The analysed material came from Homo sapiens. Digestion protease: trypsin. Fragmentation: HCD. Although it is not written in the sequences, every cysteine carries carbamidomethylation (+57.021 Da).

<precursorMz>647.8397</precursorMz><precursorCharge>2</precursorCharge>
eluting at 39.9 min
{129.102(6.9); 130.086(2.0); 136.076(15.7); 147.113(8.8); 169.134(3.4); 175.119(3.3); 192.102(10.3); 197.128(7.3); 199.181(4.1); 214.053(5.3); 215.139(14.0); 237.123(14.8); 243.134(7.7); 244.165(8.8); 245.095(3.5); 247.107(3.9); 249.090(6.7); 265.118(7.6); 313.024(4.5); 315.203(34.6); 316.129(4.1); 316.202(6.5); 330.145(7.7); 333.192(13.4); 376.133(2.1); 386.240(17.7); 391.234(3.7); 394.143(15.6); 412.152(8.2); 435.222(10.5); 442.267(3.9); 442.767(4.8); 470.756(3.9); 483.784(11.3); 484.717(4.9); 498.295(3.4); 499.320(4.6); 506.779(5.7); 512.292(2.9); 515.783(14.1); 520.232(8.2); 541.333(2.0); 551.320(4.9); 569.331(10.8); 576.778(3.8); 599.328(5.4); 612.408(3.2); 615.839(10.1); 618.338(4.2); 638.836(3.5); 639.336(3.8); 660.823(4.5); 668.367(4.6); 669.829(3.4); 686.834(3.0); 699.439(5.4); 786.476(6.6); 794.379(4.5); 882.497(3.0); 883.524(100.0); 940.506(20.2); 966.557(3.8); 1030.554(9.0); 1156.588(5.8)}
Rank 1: YTM[+15.9949]PSSLLAPAK
Assignment confidence: 99%
Molecular formula: C58H95N13O18S
Error: +0.8 ppm
Matched intensity: 62%
Cleavages seen: 9 of 11
Species: Homo sapiens
Measured neutral mass: 1293.665 Da
Order not fixed by the main ion series: Y1-T2, P10-A11
Fragment annotation: 147.113 (y1); 315.203 (y3); 386.240 (y4); 499.320 (y5); 612.408 (y6); 699.439 (y7); 786.476 (y8); 883.524 (y9); 442.267 (y9^2); 1030.554 (y10); 515.783 (y10^2); 265.118 (b2); 412.152 (b3); 129.102 (y1-H2O); 130.086 (y1-NH3); 966.557 (y10-CH4SO); 483.784 (y10-CH4SO^2); 506.779 (y10-H2O^2); 247.107 (b2-H2O); 394.143 (b3-H2O); 237.123 (a2); 615.839 (parent-CH4SO^2); 638.836 (parent-H2O^2); 245.095 (int M[+15.9949]P); 249.090 (int TM[+15.9949]); 498.295 (int PSSLL); 569.331 (int PSSLLA); 136.076 (imm(Y)); 639.336 (parent-H2O^2 M+1)